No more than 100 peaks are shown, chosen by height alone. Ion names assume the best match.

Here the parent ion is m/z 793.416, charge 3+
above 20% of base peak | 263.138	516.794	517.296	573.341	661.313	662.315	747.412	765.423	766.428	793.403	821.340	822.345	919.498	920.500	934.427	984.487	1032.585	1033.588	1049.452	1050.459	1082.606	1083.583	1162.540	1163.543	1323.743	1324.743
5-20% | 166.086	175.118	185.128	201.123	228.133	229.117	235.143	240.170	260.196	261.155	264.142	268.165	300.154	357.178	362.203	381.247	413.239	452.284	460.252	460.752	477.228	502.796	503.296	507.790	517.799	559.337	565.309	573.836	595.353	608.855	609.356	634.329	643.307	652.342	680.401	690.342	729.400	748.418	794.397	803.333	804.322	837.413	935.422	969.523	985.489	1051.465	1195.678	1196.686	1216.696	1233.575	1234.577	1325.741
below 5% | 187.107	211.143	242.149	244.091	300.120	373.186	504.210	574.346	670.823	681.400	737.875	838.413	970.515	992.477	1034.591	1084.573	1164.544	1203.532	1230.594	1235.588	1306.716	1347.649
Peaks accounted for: y6 = 661.313, b8 = 765.423, y7 = 821.340, b11 = 1032.585, b8-H2O = 747.412, b10 = 919.498, y9 = 1049.452, b11^2 = 516.794, y6 isotope = 662.315, b11^2 isotope = 517.296, y10 = 1162.540, b10 isotope = 920.500, b11 isotope = 1033.588, y8 = 934.427, y10 isotope = 1163.543, y9 isotope = 1050.459, b12^2 = 573.341, b8 isotope = 766.428, y7 isotope = 822.345, b8-H2O isotope = 748.418, y11 = 1233.575, b10^2 = 460.252, y8 isotope = 935.422, b13^2 = 608.855, b7 = 652.342, y3 = 362.203, IPG internal = 268.165, PGILA internal = 452.284, y9 2nd isotope = 1051.465, LD internal = 229.117, SI internal = 201.123, y11 isotope = 1234.577, IPGI internal = 381.247, y2 = 261.155, LALD internal = 413.239, b7-H2O = 634.329, b13 = 1216.696, b13^2 isotope = 609.356, y7-NH3 = 804.322, y4 = 477.228, b11^2 2nd isotope = 517.799, ALD internal = 300.154, b11-H2O^2 = 507.790, LA internal = 185.128, b10^2 isotope = 460.752, b6 = 565.309, y7-H2O = 803.333, y6-H2O = 643.307, y10 2nd isotope = 1164.544, b11 2nd isotope = 1034.591, PSD internal = 300.120, IP internal = 211.143, y11 2nd isotope = 1235.588
Putative IDs:
1. VGLHSASIPGILALDLC(cam)PSDTNK | 0.99
Mods: carbamidomethylation on C17
Formula: C103H172N28O34S
Monoisotopic mass: 2377.2311 Da
Intensity explained: 63%
Precursor neutral mass: 2377.226 Da
Order not shown by the fragments: V1-A6, P9-G10, P18-S19, N22-K23

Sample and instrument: Origin (species): Homo sapiens. Sample conditions: material: cultured cells; medium: RPMI 1640 with 10% fetal calf serum. Peptide fragmentation: HCD.